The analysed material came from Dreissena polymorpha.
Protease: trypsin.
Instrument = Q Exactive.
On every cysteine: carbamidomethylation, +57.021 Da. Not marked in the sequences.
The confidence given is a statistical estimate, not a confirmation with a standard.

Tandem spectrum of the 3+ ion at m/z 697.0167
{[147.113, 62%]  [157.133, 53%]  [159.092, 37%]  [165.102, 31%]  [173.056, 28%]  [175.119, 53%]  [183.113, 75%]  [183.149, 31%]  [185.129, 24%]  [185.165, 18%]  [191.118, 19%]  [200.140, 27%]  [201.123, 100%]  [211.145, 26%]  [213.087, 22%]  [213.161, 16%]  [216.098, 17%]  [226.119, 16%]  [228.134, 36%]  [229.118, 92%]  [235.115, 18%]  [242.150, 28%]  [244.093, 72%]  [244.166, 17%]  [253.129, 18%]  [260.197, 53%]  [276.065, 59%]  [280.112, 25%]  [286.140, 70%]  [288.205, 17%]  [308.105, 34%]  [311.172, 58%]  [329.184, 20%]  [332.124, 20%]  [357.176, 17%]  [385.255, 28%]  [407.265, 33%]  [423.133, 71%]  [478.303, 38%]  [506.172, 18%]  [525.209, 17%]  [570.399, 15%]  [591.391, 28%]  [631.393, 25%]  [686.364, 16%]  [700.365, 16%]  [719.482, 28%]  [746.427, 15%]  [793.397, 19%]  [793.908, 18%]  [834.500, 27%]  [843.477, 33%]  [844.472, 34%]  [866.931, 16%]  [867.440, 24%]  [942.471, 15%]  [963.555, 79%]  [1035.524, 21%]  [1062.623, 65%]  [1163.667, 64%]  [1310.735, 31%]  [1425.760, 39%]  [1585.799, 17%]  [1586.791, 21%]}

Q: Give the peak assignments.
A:
* 147.113 = y1
* 260.197 = y2
* 407.265 = y3
* 478.303 = y4
* 591.391 = y5
* 719.482 = y6
* 834.500 = y7
* 963.555 = y8
* 1062.623 = y9
* 1163.667 = y10
* 1310.735 = y11
* 1425.760 = y12
* 1585.799 = y13
* 793.397 = y13²⁺
* 866.931 = y14²⁺
* 229.118 = b2
* 286.140 = b3
* 357.176 = b4
* 201.123 = a2
* 329.184 = a4
* 157.133 = internal-LA-CO
* 173.056 = internal-DG
* 185.129 = internal-LA
* 244.093 = internal-DGA
* 276.065 = internal-CD
* 280.112 = internal-FC-CO
* 308.105 = internal-FC
* 423.133 = internal-FCD
* 867.440 = y14²⁺ M+1
* 1586.791 = y13 M+1

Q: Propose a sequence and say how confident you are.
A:
- LDGAFCDFTVEDKLAFLK (confidence 0.99)

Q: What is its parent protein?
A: Nucleoside phosphorylase domain-containing protein (DPMN_077983, A0A9D3YPN7), residues 233 to 250.

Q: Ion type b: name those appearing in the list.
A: b2, b3 and b4.

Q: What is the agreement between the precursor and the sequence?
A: Using the theoretical m/z of 697.0152, one obtains an error of +2.1 ppm.